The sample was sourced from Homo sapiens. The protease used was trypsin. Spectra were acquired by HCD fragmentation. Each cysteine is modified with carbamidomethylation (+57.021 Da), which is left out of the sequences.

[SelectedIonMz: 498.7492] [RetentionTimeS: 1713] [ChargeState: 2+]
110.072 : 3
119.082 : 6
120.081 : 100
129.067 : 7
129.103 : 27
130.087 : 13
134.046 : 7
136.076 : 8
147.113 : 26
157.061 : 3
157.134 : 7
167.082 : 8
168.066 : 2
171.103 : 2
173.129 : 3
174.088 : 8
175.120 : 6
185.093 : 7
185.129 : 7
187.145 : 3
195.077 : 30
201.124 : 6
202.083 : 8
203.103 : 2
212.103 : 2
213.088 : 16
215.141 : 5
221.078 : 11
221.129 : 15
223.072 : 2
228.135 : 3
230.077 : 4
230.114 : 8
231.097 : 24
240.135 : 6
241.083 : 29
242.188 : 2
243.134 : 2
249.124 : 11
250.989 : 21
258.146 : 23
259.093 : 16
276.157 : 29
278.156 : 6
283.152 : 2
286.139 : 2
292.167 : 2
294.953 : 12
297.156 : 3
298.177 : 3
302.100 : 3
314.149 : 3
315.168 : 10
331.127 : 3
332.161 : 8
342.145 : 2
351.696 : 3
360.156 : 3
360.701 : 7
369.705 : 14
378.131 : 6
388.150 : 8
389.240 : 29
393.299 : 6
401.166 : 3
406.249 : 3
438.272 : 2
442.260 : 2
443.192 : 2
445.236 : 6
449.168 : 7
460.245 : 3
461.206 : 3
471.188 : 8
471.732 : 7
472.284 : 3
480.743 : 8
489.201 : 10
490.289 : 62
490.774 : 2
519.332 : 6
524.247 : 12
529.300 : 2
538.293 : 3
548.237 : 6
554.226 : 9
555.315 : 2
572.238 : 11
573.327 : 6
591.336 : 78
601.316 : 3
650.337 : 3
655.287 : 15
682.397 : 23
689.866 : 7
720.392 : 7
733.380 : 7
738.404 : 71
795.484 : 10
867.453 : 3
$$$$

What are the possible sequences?
EEFTTLQ(deam)K
Confidence: confident, 99%

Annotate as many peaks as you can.
147.113 -> y1 +K, 276.157 -> y2 +Q(deam), 389.240 -> y3 +L, 490.289 -> y4 +T, 591.336 -> y5 +T, 738.404 -> y6 +F, 369.705 -> y6 2+, 867.453 -> y7 +E, 259.093 -> b2 +EE, 129.103 -> y1-H2O, 130.087 -> y1-NH3, 258.146 -> y2-H2O, 573.327 -> y5-H2O, 720.392 -> y6-H2O, 360.701 -> y6-H2O 2+, 241.083 -> b2-H2O, 388.150 -> b3-H2O, 489.201 -> b4-H2O, 231.097 -> a2, 185.093 -> internal TT-H2O, 187.145 -> internal TL-CO, 203.103 -> internal TT, 215.141 -> internal TL, 221.129 -> internal FT-CO, 243.134 -> internal LQ(deam), 249.124 -> internal FT, 120.081 -> imm(F)